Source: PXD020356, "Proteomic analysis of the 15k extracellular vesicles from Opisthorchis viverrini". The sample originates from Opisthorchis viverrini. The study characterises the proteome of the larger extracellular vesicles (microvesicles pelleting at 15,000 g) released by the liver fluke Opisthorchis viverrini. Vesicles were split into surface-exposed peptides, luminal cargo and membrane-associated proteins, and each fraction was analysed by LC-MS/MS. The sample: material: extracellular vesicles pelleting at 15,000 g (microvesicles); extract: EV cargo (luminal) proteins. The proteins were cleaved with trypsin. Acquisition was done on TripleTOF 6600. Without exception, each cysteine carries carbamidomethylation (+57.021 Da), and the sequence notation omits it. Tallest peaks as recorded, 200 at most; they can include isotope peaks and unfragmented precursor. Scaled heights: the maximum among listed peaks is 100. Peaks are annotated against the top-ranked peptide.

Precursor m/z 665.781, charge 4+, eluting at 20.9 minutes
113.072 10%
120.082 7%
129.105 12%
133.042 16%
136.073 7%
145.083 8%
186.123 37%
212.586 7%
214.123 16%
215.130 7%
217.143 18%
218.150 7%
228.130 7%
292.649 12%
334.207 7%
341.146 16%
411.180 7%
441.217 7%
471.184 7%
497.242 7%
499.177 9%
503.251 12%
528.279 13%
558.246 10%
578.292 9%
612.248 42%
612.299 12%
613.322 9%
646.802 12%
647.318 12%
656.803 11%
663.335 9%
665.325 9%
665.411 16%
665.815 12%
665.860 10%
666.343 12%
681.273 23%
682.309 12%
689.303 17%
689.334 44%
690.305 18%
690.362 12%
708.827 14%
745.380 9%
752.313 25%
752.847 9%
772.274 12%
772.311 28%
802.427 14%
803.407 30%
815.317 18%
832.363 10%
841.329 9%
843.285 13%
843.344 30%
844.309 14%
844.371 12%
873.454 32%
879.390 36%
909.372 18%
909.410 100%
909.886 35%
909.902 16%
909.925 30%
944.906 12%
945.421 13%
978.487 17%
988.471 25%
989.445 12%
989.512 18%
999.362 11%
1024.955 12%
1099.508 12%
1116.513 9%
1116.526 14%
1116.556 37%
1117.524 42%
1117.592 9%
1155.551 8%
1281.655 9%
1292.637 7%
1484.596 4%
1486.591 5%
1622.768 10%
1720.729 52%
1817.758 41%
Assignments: {"879.390": "y9", "558.246": "y11(2+) +HV", "708.827": "y14(2+) +GPF", "832.363": "y16(2+) +CS", "1720.729": "y17 +G", "1817.758": "y18 +P", "909.410": "y18(2+)", "944.906": "y19(2+) +A", "499.177": "b5", "612.248": "b6 +I", "772.274": "b7 +C", "120.082": "immonium F", "133.042": "immonium C(cam)"}
Shortlist:
1. HGCSGICAPGCSGPFHVTDASGDTGR: fairly confident, 90%
Mods: only the fixed ones
Elemental formula: C106H162N36O39S3
Calculated mass: 2659.0962 Da
Explained intensity: 25%
Backbone bonds with an ion: 9 of 25
Source protein: Uncharacterized protein (T265_01684, A0A074ZYW3)
Measured neutral mass: 2659.095 Da
Order not fixed by the main ion series: H1-G5, C11-S12, G13-F15, H16-V17, T18-R26